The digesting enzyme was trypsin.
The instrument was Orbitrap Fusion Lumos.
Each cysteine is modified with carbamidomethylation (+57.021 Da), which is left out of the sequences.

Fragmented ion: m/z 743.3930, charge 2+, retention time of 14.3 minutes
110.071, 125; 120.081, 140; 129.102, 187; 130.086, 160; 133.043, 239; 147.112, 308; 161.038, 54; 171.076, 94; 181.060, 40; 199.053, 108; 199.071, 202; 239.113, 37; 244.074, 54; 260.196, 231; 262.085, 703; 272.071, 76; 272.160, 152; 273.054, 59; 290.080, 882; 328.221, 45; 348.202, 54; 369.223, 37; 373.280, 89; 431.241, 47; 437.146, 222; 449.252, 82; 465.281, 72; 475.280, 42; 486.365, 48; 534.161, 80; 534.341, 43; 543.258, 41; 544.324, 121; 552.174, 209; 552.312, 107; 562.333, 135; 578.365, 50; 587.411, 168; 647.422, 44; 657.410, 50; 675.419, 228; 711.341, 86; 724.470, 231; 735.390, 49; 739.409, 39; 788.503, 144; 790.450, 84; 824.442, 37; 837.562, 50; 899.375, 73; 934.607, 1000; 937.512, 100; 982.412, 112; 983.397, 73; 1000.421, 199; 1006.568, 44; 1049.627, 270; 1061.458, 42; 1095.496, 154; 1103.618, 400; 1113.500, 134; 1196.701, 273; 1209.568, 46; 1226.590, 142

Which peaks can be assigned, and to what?
y1+ +K = 147.112; y2+ +L = 260.196; y3+ +L = 373.280; y4+ +L = 486.365; y5+ +T = 587.411; y6+ +H = 724.470; y8+ +PL = 934.607; y9+ +D = 1049.627; y10+ +F = 1196.701; b2+ +CE = 290.080; b3+ +F = 437.146; b4+ +D = 552.174; b7+ +PLH = 899.375; b8+ +T = 1000.421; b9+ +L = 1113.500; b10+ +L = 1226.590; y1-H2O+ = 129.102; y1-NH3+ = 130.086; b2-H2O+ = 272.071; b4-H2O+ = 534.161; b8-H2O+ = 982.412; b9-H2O+ = 1095.496; a1+ = 133.043; a2+ = 262.085; HT internal = 239.113; TLL internal = 328.221; PLH internal = 348.202; PLHT internal = 449.252; LHTL internal = 465.281; PLHTL internal = 562.333; PLHTLL internal = 675.419; immonium H = 110.071; immonium F = 120.081

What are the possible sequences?
CEFDPLHTLLLK
Certainty: very strong, 99%

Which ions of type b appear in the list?
b2, b3, b4, b7, b8, b9 and b10.

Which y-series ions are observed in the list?
y1, y2, y3, y4, y5, y6, y8, y9 and y10.